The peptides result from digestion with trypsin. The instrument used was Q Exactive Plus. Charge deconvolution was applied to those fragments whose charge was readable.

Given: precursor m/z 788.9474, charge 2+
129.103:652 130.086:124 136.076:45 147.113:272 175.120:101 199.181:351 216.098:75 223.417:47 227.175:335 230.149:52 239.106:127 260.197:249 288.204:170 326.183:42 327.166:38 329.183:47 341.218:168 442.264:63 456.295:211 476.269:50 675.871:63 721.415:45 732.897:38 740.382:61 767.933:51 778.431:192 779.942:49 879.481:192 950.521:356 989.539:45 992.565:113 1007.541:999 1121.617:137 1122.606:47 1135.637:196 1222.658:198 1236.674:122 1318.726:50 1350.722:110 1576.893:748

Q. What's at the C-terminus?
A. Lysine, symbol K.

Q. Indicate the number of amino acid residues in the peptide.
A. Residues: 14.

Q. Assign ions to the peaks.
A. {"y1": 147.113, "y2": 260.197, "y4": 476.269, "y6": 740.382, "y8": 950.521, "y9": 1007.541, "y10": 1135.637, "y11": 1236.674, "y12": 1350.722, "y12^2": 675.871, "b2": 227.175, "b3": 341.218, "b4": 442.264, "y1-18": 129.103, "y1-17": 130.086, "y9-18": 989.539, "a2": 199.181, "parent-18^2": 779.942, "parent": 1576.893, "internal NT": 216.098, "internal TK": 230.149, "internal LNT": 329.183, "imm Y": 136.076}

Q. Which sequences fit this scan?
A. {"ILNTKGPLTYSELK": "very high, 99%"}

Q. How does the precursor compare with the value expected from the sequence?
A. By calculation the m/z is 788.9509, which means an error of -4.4 ppm.

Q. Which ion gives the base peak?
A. m/z 1007.541, ion y9, the last 9 residues (GPLTYSELK), charge 1+.

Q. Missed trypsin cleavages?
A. Uncut after K5; total 1.